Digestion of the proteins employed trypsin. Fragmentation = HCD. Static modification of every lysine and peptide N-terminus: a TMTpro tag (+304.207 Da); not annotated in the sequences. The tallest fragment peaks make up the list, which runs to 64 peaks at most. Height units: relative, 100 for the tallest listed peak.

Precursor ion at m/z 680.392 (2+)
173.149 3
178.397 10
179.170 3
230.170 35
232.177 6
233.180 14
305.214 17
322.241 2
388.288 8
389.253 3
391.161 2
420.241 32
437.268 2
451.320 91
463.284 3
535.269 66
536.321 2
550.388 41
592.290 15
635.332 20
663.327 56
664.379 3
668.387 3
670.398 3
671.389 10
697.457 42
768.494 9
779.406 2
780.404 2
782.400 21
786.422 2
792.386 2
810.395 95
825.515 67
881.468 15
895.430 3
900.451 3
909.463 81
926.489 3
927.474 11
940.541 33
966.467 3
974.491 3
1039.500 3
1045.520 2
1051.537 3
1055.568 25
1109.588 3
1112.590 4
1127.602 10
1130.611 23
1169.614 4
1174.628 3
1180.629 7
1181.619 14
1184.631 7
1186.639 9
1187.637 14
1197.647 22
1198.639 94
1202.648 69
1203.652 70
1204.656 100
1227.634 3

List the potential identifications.
DDGAFVK
Probability correct: 0.99

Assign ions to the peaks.
m/z 451.32: y1
m/z 550.39: y2
m/z 697.46: y3
m/z 768.49: y4
m/z 825.52: y5
m/z 940.54: y6
m/z 420.24: b1
m/z 535.27: b2
m/z 592.29: b3
m/z 663.33: b4
m/z 810.40: b5
m/z 909.46: b6
m/z 792.39: b5-18
m/z 635.33: a4
m/z 782.40: a5
m/z 881.47: a6
m/z 671.39: precursor-18^2
m/z 391.16: DGAF internal
m/z 305.21: whole tag

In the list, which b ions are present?
b1, b2, b3, b4, b5 and b6.

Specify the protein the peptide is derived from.
Large ribosomal subunit protein uL16 (RPL10, P41805), residues 192 to 198.

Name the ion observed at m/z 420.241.
That peak, m/z 420.241, is b1: the first residue (D), charge 1+.